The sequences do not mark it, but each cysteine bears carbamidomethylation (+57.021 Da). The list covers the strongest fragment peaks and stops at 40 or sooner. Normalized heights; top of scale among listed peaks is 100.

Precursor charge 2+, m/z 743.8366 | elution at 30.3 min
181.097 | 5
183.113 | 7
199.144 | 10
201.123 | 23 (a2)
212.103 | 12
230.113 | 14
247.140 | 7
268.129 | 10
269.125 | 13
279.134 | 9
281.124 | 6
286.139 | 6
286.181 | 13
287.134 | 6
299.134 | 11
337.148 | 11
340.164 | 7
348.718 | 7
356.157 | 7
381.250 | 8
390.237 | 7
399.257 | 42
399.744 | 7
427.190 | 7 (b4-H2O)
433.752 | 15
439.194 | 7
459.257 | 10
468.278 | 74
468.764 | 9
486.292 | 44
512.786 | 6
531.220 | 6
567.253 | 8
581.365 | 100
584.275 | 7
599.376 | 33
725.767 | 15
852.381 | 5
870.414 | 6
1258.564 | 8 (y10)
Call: EVTDEDLNNYFK
Confidence: low, 60%
Observed mass: 1485.659 Da

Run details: Sample from Mustela nigripes. The sample: material: semen (pooled by diet group); method: C18 nanoLC 60 min, Orbitrap Exploris 480, data-dependent acquisition. The sample was digested using trypsin.